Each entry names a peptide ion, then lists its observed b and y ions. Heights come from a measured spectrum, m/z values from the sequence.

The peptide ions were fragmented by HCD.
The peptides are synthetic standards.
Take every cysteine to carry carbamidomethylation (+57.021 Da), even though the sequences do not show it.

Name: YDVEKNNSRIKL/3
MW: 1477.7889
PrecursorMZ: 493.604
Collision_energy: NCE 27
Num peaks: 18
132.102 7 y_1
260.197 3 y_2
279.098 31 b_2
378.166 3 b_3
422.754 3 y_7++
486.801 22 y_8++
507.209 2 b_4
529.382 1 y_4
551.322 37 y_9++
553.765 2 b_9++
600.857 99 y_10++
610.307 3 b_10++
616.414 3 y_5
658.370 100 y_11++
674.354 20 b_11++
730.457 3 y_6
844.500 5 y_7
972.595 1 y_8

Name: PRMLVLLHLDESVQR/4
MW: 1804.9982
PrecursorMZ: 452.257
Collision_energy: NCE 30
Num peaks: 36
175.119 21 y_1
193.104 12 b_3++
201.627 5 y_3++
245.143 1 y_4++
249.646 17 b_4++
254.161 19 b_2
299.181 6 b_5++
303.178 100 y_2
320.865 1 b_8+++
355.723 3 b_6++
385.202 25 b_3
396.902 5 b_10+++
402.246 39 y_3
439.916 3 b_11+++
468.927 3 b_12+++
480.794 23 b_8++
489.278 23 y_4
492.249 56 y_8++
498.286 79 b_4
518.289 6 y_13+++
537.336 12 b_9++
548.791 35 y_9++
570.322 3 y_14+++
594.850 43 b_10++
597.354 30 b_5
605.333 48 y_10++
618.321 12 y_5
654.867 17 y_11++
659.371 40 b_11++
702.887 25 b_12++
710.438 6 b_6
733.348 19 y_6
823.522 12 b_7
846.432 19 y_7
960.581 3 b_8
983.490 5 y_8

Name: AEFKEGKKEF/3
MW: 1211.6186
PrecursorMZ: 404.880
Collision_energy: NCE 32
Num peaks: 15
166.086 77 y_1
201.087 45 b_2
295.129 3 y_2
304.674 17 y_5++
369.195 3 y_6++
423.224 40 y_3
433.243 82 y_7++
506.777 100 y_8++
524.277 14 b_9++
551.319 11 y_4
571.298 28 y_9++
605.293 6 b_5
608.340 42 y_5
737.383 73 y_6
865.478 44 y_7

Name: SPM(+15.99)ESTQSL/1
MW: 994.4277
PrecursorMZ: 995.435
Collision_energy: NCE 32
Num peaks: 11
132.102 4 y_1
185.092 16 b_2
332.127 21 b_3
347.193 5 y_3
461.170 100 b_4
548.202 40 b_5
649.250 10 b_6
664.315 4 y_6
777.308 19 b_7
864.340 10 b_8
908.403 10 y_8